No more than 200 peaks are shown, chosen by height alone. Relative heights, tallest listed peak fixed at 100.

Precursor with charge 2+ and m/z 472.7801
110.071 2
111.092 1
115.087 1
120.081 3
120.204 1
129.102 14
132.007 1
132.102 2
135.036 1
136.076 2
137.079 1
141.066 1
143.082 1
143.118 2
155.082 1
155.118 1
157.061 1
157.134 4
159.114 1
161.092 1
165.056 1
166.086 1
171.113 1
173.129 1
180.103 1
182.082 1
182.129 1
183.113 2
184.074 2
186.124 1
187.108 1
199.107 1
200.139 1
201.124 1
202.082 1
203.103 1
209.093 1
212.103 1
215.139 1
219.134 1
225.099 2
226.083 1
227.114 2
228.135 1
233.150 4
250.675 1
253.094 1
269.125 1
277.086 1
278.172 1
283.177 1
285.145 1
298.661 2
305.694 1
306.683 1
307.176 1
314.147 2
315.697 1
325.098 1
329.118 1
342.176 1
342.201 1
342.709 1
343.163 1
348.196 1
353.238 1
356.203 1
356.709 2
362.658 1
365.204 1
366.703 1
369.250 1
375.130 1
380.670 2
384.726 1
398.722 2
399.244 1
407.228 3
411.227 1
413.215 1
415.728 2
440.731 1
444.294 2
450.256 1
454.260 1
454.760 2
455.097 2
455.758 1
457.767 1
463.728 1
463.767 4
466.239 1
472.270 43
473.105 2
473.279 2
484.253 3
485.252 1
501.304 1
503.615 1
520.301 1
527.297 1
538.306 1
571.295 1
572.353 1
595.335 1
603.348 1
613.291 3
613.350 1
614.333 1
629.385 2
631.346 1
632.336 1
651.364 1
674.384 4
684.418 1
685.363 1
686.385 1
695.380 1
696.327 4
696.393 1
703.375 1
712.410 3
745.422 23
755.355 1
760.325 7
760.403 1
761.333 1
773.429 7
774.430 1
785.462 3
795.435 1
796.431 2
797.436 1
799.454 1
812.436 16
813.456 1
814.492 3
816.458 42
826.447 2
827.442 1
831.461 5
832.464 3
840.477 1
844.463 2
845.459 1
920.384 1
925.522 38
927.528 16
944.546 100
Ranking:
* KAAARDVTL (confident)
Theoretical neutral mass: 943.5451 Da | Error: +0.6 ppm | Share of listed intensity explained: 21% | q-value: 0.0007 | From protein: Serine--tRNA ligase, cytoplasmic (SARS1, P49591) | Observed mass: 943.546 Da
Interpreted peaks: y1 (132.102); b2-H2O (182.129); b2-NH3 (183.113); b2 (200.139); y2-H2O (215.139); y2 (233.150); b6-NH3++ (298.661); b6++ (307.176); b7-NH3++ (348.196); b7++ (356.709); b8-NH3++ (398.722); b6-H2O (595.335); y5 (603.348); y6 (674.384); a7 (684.418); b7-NH3 (695.380); b7 (712.410); y7 (745.422); a8 (785.462); b8-NH3 (796.431); b8-NH3 13C (797.436); b8 (813.456); y8 (816.458)

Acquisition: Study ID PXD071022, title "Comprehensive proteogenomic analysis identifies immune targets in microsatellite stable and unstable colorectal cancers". The biological source of the sample is Homo sapiens. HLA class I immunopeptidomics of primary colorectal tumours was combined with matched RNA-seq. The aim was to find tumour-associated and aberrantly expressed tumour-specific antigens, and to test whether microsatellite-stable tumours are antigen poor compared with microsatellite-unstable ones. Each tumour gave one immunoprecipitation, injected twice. Experimental condition: material: primary tumor tissue (colon); clinical group: colorectal adenocarcinoma; extract: HLA class I peptides (W6/32 immunoprecipitation). The analysis was done without digesting the sample with a protease. Instrument for these spectra: Orbitrap Ascend.